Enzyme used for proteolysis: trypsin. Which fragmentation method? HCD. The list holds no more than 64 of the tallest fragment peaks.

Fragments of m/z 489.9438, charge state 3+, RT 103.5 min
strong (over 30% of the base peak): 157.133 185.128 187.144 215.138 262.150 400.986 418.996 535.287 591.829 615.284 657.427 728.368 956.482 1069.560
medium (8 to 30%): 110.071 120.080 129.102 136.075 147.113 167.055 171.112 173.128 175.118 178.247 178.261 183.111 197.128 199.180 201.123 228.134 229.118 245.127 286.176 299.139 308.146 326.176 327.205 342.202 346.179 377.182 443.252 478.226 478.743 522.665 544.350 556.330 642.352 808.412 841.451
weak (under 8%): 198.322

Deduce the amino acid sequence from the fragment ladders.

The precursor is at m/z 489.9438, its charge is 3+, and its neutral mass is 1466.810 Da.

y series from the C-terminal end, starting value H2O + H+ (19.018):
y1 175.118: +156.100 = R
y2 262.150: +87.032 = S
y3 377.182: +115.032 = D
y4 478.226: +101.044 = T
y5 615.284: +137.058 = H
y6 728.368: +113.084 = L/I
y7 841.451: +113.083 = L/I
y8 956.482: +115.031 = D
y9 1069.560: +113.078 = L/I
What is left from the last y ion to MH+: 398.26 = residues left unassigned

We read the b series from the N-terminus, starting from a proton (1.007):
b2 185.128: +184.121 = a gap that fits A + L/I (order open)
b3 286.176: +101.048 = T

Given the precursor mass, the b ion at 286.176 and the y ion at 1069.560 break bonds that are 113.09 apart: L/I

Sequence with mass gaps: [184.121 Da]TLLDLLHTDSR. Read L as L or I.

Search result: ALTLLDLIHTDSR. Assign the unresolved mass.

184.121 = AL (calculated 184.121)
Calculated mass 1466.809 Da; observed 1466.810 Da.

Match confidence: very high, 99%
Labelled peaks: 110.071 is immonium H | 157.133 is a2 | 175.118 is y1 | 185.128 is b2 | 187.144 is int. LT-CO | 197.128 is int. LT-H2O | 201.123 is int. LD-CO | 215.138 is int. LT | 229.118 is int. LD | 245.127 is y2-NH3 | 262.150 is y2 | 286.176 is b3 | 299.139 is y5-H2O++ | 308.146 is y5++ | 342.202 is int. LLD | 377.182 is y3 | 443.252 is int. TLLD | 478.226 is y4 | 478.743 is y8++ | 535.287 is y9++ | 591.829 is y10++ | 615.284 is y5 | 642.352 is y11++ | 728.368 is y6 | 841.451 is y7 | 956.482 is y8 | 1069.560 is y9